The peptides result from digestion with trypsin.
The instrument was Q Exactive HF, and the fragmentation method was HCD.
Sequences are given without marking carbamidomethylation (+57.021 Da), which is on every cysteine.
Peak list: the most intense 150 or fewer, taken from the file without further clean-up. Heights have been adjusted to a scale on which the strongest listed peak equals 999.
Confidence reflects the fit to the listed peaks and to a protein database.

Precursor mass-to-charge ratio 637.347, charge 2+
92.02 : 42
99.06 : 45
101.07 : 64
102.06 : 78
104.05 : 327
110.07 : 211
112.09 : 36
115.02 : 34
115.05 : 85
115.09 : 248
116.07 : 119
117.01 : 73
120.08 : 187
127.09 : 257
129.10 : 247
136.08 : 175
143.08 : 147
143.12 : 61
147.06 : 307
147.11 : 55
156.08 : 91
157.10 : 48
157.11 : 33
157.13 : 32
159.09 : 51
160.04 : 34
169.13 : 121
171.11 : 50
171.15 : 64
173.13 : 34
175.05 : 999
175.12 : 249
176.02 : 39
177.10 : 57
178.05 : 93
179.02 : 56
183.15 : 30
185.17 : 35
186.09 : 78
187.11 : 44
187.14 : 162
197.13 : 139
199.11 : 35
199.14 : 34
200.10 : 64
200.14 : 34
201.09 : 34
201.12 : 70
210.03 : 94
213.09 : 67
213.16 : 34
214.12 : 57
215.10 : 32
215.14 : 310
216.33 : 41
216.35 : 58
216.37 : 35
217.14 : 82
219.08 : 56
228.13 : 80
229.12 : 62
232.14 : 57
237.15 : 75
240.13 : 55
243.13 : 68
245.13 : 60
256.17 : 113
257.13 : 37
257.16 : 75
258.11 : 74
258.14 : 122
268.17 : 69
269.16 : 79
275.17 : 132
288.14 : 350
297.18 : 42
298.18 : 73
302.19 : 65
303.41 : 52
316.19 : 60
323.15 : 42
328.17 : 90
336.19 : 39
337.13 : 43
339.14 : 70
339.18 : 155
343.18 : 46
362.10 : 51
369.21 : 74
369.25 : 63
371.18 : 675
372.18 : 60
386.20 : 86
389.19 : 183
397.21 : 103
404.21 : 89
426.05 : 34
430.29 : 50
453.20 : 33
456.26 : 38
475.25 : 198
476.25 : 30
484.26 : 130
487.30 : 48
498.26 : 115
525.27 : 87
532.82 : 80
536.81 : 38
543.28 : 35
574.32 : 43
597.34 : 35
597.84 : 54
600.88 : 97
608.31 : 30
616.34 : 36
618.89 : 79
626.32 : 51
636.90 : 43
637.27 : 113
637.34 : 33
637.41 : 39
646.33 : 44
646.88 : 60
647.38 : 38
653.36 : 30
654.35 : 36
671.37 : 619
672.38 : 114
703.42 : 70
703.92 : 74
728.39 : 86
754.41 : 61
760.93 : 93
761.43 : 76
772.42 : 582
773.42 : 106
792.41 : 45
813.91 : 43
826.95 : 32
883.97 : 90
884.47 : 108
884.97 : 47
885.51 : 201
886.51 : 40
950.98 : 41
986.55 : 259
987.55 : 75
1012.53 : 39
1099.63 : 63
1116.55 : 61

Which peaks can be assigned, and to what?
Imm-Q 101.07 | Imm-E 102.06 | Imm-M 104.05 | y1-H2O 129.10 | internal-VA-CO 143.12 | a1 147.06 | y1 147.11 | internal-PV-CO 169.13 | internal-VA 171.11 | b1 175.05 | internal-LT-CO 187.14 | internal-PV 197.13 | internal-TP 199.11 | internal-AE 201.09 | internal-LT 215.14 | y2-H2O 257.16 | internal-EQ 258.11 | y2-NH3 258.14 | internal-PVA 268.17 | y2 275.17 | b2 288.14 | internal-TPV 298.18 | internal-TIT 316.19 | y6(2+) 336.19 | internal-TPVA 369.21 | b3-H2O 371.18 | b3-H2O isotope 372.18 | y3-H2O 386.20 | b3 389.19 | internal-PVAE 397.21 | y3 404.21 | y4 475.25 | y4 isotope 476.25 | b4-H2O 484.26 | internal-PVAEQ 525.27 | y5 574.32 | y6-H2O 653.36 | y6-NH3 654.35 | y6 671.37 | y6 isotope 672.38 | y7-H2O 754.41 | y7 772.42 | y7 isotope 773.42 | y8 885.51 | y8 isotope 886.51 | y9 986.55 | y9 isotope 987.55 | y10 1099.63

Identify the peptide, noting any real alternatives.
(carb)-MLTITPVAEQK
Match probability: 0.90

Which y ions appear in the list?
y1, y2, y3, y4, y5, y6, y7, y8, y9 and y10.

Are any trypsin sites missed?
There are none.

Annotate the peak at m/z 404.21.
m/z: 404.21 | Ion: y3 | Description: the last 3 residues (EQK), charge 1+